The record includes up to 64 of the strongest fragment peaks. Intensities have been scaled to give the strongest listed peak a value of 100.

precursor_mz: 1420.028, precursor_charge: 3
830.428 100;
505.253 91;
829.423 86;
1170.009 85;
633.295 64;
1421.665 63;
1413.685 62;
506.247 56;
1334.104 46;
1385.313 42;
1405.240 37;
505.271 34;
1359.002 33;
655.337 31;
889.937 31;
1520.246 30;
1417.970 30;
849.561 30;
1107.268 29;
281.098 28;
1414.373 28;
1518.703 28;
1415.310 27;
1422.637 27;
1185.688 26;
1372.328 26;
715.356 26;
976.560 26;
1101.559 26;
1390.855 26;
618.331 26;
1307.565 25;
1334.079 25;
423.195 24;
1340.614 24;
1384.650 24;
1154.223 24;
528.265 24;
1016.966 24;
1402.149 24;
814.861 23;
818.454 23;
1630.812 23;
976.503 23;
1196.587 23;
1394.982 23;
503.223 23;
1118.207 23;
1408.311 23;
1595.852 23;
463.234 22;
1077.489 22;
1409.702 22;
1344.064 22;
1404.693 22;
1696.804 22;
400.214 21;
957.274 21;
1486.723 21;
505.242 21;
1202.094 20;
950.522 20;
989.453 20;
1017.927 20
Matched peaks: [(505.253, "y4"), (618.331, "y5"), (829.423, "y7"), (976.503, "y8"), (1518.703, "y26^2"), (400.214, "b4"), (655.337, "b7"), (715.356, "y6-NH3"), (1414.373, "p-NH3^3")]
ID: ANTLGPTLVQNLPSSVQTVC[+57.0215]ESWNNINTNEFPNIGSWR, toss-up, 60%

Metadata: Species: Homo sapiens. The peptides come from proteins digested with trypsin.